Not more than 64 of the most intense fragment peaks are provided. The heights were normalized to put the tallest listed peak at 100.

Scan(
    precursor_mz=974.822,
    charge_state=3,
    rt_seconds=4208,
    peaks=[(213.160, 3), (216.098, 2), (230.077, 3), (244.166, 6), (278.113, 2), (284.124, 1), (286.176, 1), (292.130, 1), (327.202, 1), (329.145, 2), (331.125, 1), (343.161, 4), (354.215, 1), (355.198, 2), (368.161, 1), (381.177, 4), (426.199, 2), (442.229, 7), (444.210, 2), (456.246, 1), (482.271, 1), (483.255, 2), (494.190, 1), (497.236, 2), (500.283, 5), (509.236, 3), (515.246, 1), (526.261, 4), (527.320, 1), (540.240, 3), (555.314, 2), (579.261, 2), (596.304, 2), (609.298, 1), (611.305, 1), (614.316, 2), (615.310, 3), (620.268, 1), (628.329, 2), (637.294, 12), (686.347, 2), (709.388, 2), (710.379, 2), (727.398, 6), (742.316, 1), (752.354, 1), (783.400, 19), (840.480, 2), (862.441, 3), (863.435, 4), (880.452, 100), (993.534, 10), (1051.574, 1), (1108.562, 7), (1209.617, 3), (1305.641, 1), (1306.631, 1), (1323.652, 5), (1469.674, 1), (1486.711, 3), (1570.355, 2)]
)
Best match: LVNDITAIGTAYGFYNTDLPPADQQPK (confidence 0.99)
PTMs: none
Molecular formula: C132H200N32O43
Theoretical neutral mass: 2921.4447 Da
Order taken from the database: L1-V2, T6-A7, G9-F14, P26-K27
Annotation: 244.17 is y2; 500.28 is y4; 615.31 is y5; 686.35 is y6; 783.40 is y7; 880.45 is y8; 993.53 is y9; 1108.56 is y10; 1209.62 is y11; 1323.65 is y12; 1486.71 is y13; 213.16 is b2; 327.20 is b3; 442.23 is b4; 555.31 is b5; 727.40 is b7; 840.48 is b8; 354.22 is y3-H2O; 355.20 is y3-NH3; 482.27 is y4-H2O; 483.26 is y4-NH3; 862.44 is y8-H2O; 596.30 is y11-H2O^2+; 1305.64 is y12-H2O; 1306.63 is y12-NH3; 709.39 is b7-H2O; 1051.57 is b11-H2O; 527.32 is a5; 216.10 is internal-NT; 230.08 is internal-ND; 278.11 is internal-YN; 284.12 is internal-PAD; 286.18 is internal-ITA; 292.13 is internal-AYG; 329.15 is internal-VND; 331.13 is internal-NTD; 343.16 is internal-NDI; 368.16 is internal-YGF; 381.18 is internal-PPAD; 444.21 is internal-NDIT; 494.19 is internal-YNTD; 509.24 is internal-PPADQ; 540.24 is internal-PADQQ; 637.29 is internal-PPADQQ

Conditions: Sample origin: Schistosoma mansoni. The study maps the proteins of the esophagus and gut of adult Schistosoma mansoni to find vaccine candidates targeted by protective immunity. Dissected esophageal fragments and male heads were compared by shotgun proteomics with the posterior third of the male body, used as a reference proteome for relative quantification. The sample: material: esophageal fragment; time: adult, 45 days after mouse infection. Proteins were proteolysed with trypsin.